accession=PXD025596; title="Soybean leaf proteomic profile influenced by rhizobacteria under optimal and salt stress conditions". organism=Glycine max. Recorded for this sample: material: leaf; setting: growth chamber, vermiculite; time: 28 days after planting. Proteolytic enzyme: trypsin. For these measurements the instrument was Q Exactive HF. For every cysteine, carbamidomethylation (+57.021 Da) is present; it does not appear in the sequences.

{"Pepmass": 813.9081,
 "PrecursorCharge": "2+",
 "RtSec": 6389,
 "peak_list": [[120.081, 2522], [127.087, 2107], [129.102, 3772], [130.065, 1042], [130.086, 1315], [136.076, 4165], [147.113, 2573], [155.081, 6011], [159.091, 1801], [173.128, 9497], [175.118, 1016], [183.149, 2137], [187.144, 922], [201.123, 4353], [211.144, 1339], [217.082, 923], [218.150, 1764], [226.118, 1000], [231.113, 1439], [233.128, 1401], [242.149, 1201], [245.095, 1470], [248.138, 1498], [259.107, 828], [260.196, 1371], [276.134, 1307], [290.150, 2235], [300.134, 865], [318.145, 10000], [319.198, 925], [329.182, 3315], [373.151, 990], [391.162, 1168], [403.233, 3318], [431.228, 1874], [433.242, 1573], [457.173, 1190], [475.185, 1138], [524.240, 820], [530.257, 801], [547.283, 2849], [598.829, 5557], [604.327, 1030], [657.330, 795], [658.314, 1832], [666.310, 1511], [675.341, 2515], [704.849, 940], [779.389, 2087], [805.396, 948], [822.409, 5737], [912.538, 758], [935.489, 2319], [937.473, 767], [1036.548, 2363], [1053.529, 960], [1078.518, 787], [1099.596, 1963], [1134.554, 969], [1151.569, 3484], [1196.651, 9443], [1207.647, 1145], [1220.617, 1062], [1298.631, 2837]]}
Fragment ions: {"imm F": 120.081, "y1-H2O": 129.102, "y1-NH3": 130.086, "y1": 147.113, "a2": 173.128, "b2": 201.123, "y2": 218.150, "y3": 319.198, "b3": 329.182, "int QFD": 391.162, "y4": 433.242, "y5-NH3": 530.257, "y5": 547.283, "y6-H2O": 657.330, "y6-NH3": 658.314, "y6": 675.341, "y12-H2O(2+)": 704.849, "y7": 822.409, "y8": 935.489, "y9": 1036.548, "y10": 1151.569, "y11": 1298.631}
Leading candidate: SLQFDTLFQNNTAK
ID confidence: near certain
Mods: none | Formula: C72H111N19O24 | Precursor mass error: -2.0 ppm | Explained intensity: 41% | Bonds covered: 12 of 13 | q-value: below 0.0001 | Protein match: Uroporphyrinogen decarboxylase (LOC100807032, K7LWH0) | Location: 392-405 | Organism: Glycine max | Precursor neutral mass: 1625.802 Da | Stretches of unproven order: S1-L2